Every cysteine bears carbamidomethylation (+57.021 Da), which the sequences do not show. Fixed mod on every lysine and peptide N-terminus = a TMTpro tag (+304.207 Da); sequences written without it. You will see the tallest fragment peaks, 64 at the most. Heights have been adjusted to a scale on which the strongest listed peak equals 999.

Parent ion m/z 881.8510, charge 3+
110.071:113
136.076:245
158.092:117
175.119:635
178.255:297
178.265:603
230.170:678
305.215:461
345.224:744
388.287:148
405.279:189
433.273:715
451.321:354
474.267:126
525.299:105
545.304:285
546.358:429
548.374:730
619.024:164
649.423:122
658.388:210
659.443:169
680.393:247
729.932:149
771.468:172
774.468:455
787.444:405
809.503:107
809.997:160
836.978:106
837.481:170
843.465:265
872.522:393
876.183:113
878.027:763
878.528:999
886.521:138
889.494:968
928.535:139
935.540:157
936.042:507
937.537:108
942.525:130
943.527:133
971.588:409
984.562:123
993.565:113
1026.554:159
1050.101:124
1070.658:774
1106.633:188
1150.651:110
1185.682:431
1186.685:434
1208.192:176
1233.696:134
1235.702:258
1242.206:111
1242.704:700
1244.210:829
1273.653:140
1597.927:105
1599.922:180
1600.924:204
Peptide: QLLDDHKDVVTLLAEGLR
Reliability: 99%
Alternative assignments: none
Modifications: only the fixed ones | Elemental formula: C105[13C]14H201N27[15N]4O35 | Calculated mass: 2642.5252 Da | Error: +2.2 ppm | Intensity explained: 57% | Cleavages seen: 16 of 17 | Protein match: Branched-chain alpha-ketoacid dehydrogenase kinase (Bckdk, O55028) | Protein positions: 157-174
Peak labels: 110.071 is immonium H, 158.092 is y(1)-NH3, 175.119 is y(1), 305.215 is cleaved tag, 345.224 is y(3), 405.279 is a(1), 433.273 is b(1), 474.267 is y(4), 545.304 is y(5), 546.358 is b(2), 658.388 is y(6), 659.443 is b(3), 729.932 is b(7)^2, 771.468 is y(7), 774.468 is b(4), 787.444 is b(8)^2, 809.503 is y(12)^2, 809.997 is y(12)^2 M+1, 836.978 is b(9)^2, 837.481 is b(9)^2 M+1, 872.522 is y(8), 878.027 is y(13)^2, 878.528 is y(13)^2 M+1, 886.521 is b(10)^2, 889.494 is b(5), 935.540 is y(14)^2, 971.588 is y(9), 1026.554 is b(6), 1070.658 is y(10), 1185.682 is y(11), 1186.685 is y(11) M+1
Apparently also in the isolation window: DFIYVSQDPKDQLLLGPTYATPK, 4+, precursor 881.25. Ions: 451.321 is y(1), 548.374 is y(2), 649.423 is y(3), 680.393 is b(3), 942.525 is b(5), 984.562 is y(6)

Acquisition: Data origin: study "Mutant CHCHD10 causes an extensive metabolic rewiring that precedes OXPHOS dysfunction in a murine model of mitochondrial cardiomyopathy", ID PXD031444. Species sampled: Mus musculus. The sample: material: heart. Enzyme: trypsin. These are HCD spectra acquired on Orbitrap Fusion Lumos.